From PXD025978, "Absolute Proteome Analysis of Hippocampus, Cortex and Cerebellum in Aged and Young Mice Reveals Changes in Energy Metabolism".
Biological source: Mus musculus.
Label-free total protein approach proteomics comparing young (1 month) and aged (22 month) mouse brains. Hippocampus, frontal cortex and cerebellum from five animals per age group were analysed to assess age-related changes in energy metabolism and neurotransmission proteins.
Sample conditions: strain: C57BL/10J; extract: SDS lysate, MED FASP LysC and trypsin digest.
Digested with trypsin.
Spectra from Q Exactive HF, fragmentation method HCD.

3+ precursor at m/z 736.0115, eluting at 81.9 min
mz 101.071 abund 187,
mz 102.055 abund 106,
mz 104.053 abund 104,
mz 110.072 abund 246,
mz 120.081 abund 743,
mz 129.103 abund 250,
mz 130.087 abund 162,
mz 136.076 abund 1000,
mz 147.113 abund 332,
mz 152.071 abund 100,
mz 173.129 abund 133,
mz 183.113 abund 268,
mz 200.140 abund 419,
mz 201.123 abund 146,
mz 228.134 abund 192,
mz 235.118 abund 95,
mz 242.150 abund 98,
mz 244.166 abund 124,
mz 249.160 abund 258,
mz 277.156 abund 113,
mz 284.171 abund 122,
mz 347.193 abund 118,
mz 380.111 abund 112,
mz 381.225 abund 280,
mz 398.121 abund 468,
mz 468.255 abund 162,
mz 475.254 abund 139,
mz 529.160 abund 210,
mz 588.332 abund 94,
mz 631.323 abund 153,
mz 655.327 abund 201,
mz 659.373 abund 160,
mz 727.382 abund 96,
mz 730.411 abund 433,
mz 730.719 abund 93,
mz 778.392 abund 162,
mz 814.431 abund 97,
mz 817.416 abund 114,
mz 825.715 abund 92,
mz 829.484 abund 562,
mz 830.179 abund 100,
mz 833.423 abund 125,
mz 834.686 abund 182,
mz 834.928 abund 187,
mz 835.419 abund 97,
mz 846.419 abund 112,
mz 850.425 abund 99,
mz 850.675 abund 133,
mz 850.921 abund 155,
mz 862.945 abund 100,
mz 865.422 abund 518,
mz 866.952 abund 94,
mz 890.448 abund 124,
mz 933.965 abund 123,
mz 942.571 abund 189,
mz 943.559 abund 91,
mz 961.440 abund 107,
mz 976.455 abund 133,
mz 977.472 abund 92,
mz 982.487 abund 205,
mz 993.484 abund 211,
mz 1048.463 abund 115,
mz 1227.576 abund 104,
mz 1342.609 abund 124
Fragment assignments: y1 at 147.113, y2 at 284.171, y3 at 381.225, y4 at 468.255, y5 at 631.323, y6 at 778.392, y7 at 865.422, y8 at 993.484, y10 at 1227.576, y11 at 1342.609, b2 at 228.134, y1-H2O at 129.103, y1-NH3 at 130.087, y8-NH3 at 976.455, b9-H2O at 961.440, b10-H2O at 1048.463, a1 at 101.071, a2 at 200.140, internal-SL-CO at 173.129, internal-SL-H2O at 183.113, internal-SL at 201.123, internal-PH at 235.118, immonium H at 110.072, immonium F at 120.081, immonium Y at 136.076
Top candidate: QVYSLDSADSFQSFYSPHK
Certainty: confident
Modifications: none; Formula: C100H140N24O33; Monoisotopic mass: 2205.0015 Da; Precursor mass error: +5.1 ppm; Matched intensity: 51%; Bond coverage: 11 of 18; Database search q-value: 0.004; Protein match: Syntaxin-binding protein 1 (Stxbp1, O08599); Location: 143-161; Taxon: Mus musculus; Measured neutral mass: 2205.013 Da; Peptide ends: one end was not made by the enzyme